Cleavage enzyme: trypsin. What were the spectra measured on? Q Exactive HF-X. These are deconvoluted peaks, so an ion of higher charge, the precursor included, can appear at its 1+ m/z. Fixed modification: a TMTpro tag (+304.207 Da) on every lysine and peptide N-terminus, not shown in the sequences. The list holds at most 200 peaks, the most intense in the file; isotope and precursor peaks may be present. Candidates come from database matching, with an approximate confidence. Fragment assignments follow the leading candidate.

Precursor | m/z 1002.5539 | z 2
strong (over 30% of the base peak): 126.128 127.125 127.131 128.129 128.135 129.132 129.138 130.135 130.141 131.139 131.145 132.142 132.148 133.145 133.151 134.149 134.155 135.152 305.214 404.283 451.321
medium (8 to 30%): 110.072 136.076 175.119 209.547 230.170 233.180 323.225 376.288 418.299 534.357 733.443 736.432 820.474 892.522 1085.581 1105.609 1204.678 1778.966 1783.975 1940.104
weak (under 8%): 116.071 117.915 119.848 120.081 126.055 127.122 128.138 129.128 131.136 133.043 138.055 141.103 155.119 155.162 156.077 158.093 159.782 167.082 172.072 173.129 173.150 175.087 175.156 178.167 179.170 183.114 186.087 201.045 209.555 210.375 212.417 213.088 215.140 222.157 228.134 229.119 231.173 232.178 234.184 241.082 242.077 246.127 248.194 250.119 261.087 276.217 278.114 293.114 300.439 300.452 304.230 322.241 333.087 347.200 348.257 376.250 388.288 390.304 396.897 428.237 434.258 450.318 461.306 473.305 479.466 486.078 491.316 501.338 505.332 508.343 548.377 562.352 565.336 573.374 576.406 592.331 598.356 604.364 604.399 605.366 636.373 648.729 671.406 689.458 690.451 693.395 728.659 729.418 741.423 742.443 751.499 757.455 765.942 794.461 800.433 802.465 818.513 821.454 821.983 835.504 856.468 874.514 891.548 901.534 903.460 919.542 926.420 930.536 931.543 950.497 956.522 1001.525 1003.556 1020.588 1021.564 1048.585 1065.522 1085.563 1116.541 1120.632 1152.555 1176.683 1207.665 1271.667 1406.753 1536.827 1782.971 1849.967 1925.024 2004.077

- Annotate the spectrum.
  451.321 = y1 +K; 598.356 = y2 +M(+15.99); 800.433 = y3 +W(+15.99); 956.522 = y5 +GV; 1085.563 = y6 +E; 1271.667 = y8 +SV; 404.283 = b1 +V; 491.316 = b2 +S; 604.399 = b3 +L; 733.443 = b4 +E; 820.474 = b5 +S; 919.542 = b6 +V; 1048.585 = b7 +E; 1105.609 = b8 +G; 1204.678 = b9 +V; 1406.753 = b10 +W(+15.99); 534.357 = y2-CH4SO; 736.432 = y3-CH4SO; 835.504 = y4-CH4SO; 892.522 = y5-CH4SO; 1021.564 = y6-CH4SO; 1120.632 = y7-CH4SO; 1207.665 = y8-CH4SO; 1536.827 = y11-CH4SO; 473.305 = b2-H2O; 802.465 = b5-H2O; 901.534 = b6-H2O; 376.288 = a1; 576.406 = a3; 891.548 = a6; 1020.588 = a7; 1176.683 = a9; 305.214 = whole tag; 126.128 = reporter ion; 127.122 = reporter ion; 127.125 = reporter ion; 127.131 = reporter ion; 128.129 = reporter ion; 128.135 = reporter ion; 128.138 = reporter ion; 129.128 = reporter ion; 129.132 = reporter ion; 129.138 = reporter ion; 130.135 = reporter ion; 130.141 = reporter ion; 131.136 = reporter ion; 131.139 = reporter ion; 131.145 = reporter ion; 132.142 = reporter ion; 132.148 = reporter ion; 133.145 = reporter ion; 133.151 = reporter ion; 134.149 = reporter ion; 134.155 = reporter ion; 135.152 = reporter ion

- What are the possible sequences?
  VSLESVEGVW(+15.99)M(+15.99)K - good